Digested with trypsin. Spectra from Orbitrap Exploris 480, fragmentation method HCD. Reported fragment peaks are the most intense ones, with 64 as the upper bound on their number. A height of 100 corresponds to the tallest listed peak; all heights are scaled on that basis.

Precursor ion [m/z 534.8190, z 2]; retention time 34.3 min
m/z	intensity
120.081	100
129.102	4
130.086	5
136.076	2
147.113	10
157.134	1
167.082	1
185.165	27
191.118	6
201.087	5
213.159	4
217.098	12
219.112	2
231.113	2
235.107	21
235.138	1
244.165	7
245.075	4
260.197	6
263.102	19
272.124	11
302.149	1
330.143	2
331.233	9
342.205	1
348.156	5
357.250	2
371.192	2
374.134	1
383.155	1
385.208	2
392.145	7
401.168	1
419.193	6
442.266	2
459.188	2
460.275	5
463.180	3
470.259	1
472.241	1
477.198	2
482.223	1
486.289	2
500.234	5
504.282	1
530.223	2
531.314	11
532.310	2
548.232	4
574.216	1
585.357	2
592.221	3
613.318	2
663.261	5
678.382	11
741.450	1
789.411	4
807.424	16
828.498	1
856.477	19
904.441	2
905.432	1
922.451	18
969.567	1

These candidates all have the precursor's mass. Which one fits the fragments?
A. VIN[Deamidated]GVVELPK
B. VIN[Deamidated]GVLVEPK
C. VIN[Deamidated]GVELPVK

A, namely VIN[Deamidated]GVVELPK. The number of matched b and y ions is 10 for A, 8 for B and 8 for C.

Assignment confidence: secure, 99%
Interpreted peaks:
- 129.102: y1-H2O
- 130.086: y1-NH3
- 147.113: y1
- 185.165: a2
- 213.159: b2
- 244.165: y2
- 357.250: y3
- 385.208: b4
- 486.289: y4
- 585.357: y5
- 741.450: y7
- 856.477: y8
- 969.567: y9